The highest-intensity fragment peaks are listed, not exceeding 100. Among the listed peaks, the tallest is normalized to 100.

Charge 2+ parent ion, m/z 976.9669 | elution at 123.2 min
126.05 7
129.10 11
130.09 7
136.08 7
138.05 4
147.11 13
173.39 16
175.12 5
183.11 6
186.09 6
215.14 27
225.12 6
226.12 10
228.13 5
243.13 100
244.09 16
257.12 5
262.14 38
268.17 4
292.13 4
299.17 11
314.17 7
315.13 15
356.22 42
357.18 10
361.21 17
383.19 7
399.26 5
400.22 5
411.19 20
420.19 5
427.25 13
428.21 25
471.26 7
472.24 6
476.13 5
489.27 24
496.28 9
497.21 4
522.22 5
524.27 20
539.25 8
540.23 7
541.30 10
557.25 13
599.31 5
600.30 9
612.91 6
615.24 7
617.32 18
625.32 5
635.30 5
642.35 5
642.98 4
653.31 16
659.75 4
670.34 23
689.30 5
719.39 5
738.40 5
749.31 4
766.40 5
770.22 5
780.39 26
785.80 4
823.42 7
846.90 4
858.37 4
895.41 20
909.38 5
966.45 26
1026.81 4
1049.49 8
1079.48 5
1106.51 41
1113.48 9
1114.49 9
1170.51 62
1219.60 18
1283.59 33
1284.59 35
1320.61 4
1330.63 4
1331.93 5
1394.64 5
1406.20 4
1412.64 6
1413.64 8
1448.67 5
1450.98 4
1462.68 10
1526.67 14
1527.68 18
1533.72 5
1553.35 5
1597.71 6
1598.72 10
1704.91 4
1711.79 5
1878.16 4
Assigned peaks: 147.11 is y1, 262.14 is y2, 361.21 is y3, 489.27 is y4, 617.32 is y5, 780.39 is y6, 895.41 is y7, 1113.48 is y9, 1170.51 is y10, 1283.59 is y11, 1412.64 is y12, 1526.67 is y13, 1597.71 is y14, 243.13 is b2, 356.22 is b3, 427.25 is b4, 541.30 is b5, 670.34 is b6, 129.10 is y1-H2O, 130.09 is y1-NH3, 471.26 is y4-H2O, 472.24 is y4-NH3, 599.31 is y5-H2O, 600.30 is y5-NH3, 846.90 is y15-H2O++, 225.12 is b2-H2O, 524.27 is b5-NH3, 653.31 is b6-NH3, 766.40 is b7-NH3, 823.42 is b8-NH3, 215.14 is a2, 399.26 is a4, 642.35 is a6, 186.09 is int AN, 228.13 is int QV, 244.09 is int NE, 257.12 is int QQ, 292.13 is int YQ, 299.17 is int IAN, 314.17 is int EIA, 315.13 is int ANE, 357.18 is int NEL, 420.19 is int YQQ, 428.21 is int EIAN, 136.08 is Y immonium, 1114.49 is y9 13C, 1284.59 is y11 13C, 1413.64 is y12 13C, 1527.68 is y13 13C, 1598.72 is y14 13C
Plausible peptides:
#1 LEIANELGMSN[+0.9840]YQQVDK - firm, 99%
PTMs: deamidation on N11
Molecular formula: C83H133N21O31S
Precursor mass error: -0.2 ppm
Order not fixed by the main ion series: L1-E2, M9-S10

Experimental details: Conditions of this sample: organism: human gut microbiota; material: fecal microbes (stool). The sample was digested using trypsin. Data were collected with HCD fragmentation on Orbitrap Fusion.